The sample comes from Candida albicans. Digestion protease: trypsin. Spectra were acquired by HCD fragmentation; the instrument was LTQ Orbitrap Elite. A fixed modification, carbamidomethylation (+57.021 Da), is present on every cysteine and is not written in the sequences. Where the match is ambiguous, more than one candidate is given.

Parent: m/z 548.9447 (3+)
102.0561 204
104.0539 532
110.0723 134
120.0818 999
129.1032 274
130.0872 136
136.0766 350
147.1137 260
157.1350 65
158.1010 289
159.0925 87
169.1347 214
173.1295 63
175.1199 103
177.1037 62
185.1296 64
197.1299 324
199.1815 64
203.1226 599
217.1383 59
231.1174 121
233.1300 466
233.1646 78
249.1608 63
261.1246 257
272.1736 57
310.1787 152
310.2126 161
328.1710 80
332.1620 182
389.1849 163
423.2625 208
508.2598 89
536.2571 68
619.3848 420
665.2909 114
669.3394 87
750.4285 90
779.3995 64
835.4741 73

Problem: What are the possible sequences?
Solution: MVPYAGFEMPVLYK
Reliability: 0.99
Alternative assignments: none found

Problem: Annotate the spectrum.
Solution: 102.0561 (Imm-E), 104.0539 (Imm-M), 120.0818 (Imm-F), 129.1032 (y1-H2O), 130.0872 (y1-NH3), 136.0766 (Imm-Y), 147.1137 (y1), 169.1347 (int(VP-CO)), 197.1299 (int(VP)), 203.1226 (a2), 231.1174 (b2), 233.1300 (int(PY-CO)), 261.1246 (int(PY)), 310.1787 (y2), 310.2126 (int(PVL)), 328.1710 (b3), 332.1620 (int(PYA)), 389.1849 (int(PYAG)), 423.2625 (y3), 536.2571 (int(PYAGF)), 619.3848 (y5), 750.4285 (y6)

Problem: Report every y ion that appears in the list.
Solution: y1, y2, y3, y5 and y6.